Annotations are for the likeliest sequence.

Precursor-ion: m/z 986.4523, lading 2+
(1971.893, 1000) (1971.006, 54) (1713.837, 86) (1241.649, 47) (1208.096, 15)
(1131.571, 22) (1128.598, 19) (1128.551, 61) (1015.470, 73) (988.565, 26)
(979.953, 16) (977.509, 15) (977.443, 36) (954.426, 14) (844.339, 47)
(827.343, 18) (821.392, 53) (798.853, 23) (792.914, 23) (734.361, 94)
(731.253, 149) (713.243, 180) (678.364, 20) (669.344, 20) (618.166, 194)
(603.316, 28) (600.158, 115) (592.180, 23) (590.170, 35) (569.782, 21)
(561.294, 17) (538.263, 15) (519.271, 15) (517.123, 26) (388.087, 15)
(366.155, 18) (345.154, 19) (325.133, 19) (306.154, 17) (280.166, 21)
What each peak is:
y2: 306.154
y5: 519.271
y8: 734.361
y9: 821.392
y11: 1015.470
y12: 1128.551
y13: 1241.649
y16²⁺: 792.914
y17: 1713.837
b3: 388.087
b4: 517.123
b5: 618.166
b6: 731.253
b7: 844.339
y14-NH3²⁺: 669.344
b5-H2O: 600.158
b6-H2O: 713.243
prec-H2O²⁺: 977.443
prec: 1971.893
Candidate: C(+39.99)DEETLIIGHSSGAAAAMR
Reliability: 70%
Measured neutral mass: 1970.890 Da

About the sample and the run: Sample conditions: extract: PBS wash with protease inhibitors. The peptides come from proteins digested with trypsin. Acquisition was done on timsTOF Pro.